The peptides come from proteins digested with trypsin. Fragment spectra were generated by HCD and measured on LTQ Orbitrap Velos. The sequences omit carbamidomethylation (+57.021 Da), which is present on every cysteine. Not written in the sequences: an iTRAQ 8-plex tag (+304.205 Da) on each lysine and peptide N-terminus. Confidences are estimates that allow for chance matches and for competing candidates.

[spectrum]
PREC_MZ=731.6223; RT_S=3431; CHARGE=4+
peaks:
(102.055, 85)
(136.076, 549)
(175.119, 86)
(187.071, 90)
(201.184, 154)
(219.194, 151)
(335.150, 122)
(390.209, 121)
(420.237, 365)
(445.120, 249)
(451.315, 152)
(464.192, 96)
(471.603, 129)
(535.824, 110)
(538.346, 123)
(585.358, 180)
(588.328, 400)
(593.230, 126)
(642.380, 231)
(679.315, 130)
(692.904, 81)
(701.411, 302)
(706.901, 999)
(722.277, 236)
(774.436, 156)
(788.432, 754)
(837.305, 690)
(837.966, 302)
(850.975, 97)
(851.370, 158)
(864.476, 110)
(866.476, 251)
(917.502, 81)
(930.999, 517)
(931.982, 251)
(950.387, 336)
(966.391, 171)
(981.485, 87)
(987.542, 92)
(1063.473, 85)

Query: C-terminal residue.
R = arginine.

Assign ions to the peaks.
imm(E) at 102.055; imm(Y) at 136.076; y1 at 175.119; internal GE at 187.071; y2 at 335.150; y3 at 464.192; b4²⁺ at 535.824; b5²⁺ at 585.358; y4 at 593.230; b6²⁺ at 642.380; b7²⁺ at 706.901; y5 at 722.277; b8²⁺ at 788.432; y6 at 837.305; b9²⁺ at 837.966; b10²⁺ at 866.476; b11²⁺ at 930.999; y7 at 950.387; b12²⁺ at 987.542; y8 at 1063.473

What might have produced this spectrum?
KGEFVNEYVGELIDEEECR, firm, 99%